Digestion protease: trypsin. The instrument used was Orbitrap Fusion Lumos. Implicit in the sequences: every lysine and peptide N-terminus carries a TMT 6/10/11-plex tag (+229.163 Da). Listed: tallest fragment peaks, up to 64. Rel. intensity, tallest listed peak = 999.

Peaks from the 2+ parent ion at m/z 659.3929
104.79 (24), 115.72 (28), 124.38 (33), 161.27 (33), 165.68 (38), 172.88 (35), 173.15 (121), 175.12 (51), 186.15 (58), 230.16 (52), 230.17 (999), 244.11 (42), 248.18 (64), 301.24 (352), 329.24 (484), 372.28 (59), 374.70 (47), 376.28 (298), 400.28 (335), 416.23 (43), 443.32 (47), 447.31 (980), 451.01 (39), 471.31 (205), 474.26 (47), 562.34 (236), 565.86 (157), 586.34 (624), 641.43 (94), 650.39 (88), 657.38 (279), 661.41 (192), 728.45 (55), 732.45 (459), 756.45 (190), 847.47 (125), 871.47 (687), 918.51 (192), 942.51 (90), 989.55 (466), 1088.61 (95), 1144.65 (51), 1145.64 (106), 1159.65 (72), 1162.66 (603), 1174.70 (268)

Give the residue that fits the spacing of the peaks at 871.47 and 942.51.
The distance between the peaks is 71.04, which fits the residue mass of alanine (A), 71.04.

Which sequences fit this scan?
VAADAVDAK - secure, 99%

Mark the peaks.
230.17,whole tag
301.24,a1
329.24,b1
372.28,a2
376.28,y1
400.28,b2
443.32,a3
447.31,y2
471.31,b3
562.34,y3
586.34,b4
650.39,p-H2O(2+)
657.38,b5
661.41,y4
728.45,a6
732.45,y5
756.45,b6
847.47,y6
871.47,b7
918.51,y7
942.51,b8
989.55,y8